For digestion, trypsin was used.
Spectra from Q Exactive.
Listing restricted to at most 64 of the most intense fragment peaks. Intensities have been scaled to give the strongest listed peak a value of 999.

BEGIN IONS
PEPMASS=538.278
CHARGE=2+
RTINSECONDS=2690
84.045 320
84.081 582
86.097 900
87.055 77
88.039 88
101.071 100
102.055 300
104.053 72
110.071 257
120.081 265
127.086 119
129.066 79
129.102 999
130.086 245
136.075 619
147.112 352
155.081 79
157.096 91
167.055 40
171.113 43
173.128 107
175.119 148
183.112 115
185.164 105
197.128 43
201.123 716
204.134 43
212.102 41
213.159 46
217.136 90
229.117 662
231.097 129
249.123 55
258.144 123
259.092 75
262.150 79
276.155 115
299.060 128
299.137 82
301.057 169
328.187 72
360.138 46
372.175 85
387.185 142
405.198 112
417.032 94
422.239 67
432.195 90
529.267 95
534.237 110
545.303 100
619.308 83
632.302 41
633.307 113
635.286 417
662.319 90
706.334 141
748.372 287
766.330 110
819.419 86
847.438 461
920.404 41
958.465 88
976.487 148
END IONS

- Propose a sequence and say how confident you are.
  VEVLTEEEK
Chance of being right: 0.99

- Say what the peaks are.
  y1-H2O 129.102
imm L/I 86.097
a2 201.123
b2 229.117
imm K-NH3 84.081
y7 847.438
y5 635.286
y1 147.112
imm E-H2O 84.045
imm E 102.055
y6 748.372
y1-NH3 130.086
y8 976.487
y3-H2O 387.185
int TE 231.097
y2-H2O 258.144
y2 276.155
y3 405.198
y4 534.237
int VL-CO 185.164
precursor-H2O²⁺ 529.267
y8-H2O 958.465
int EE 259.092
b3 328.187
int VL 213.159
int TEE 360.138

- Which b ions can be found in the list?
  b2 and b3.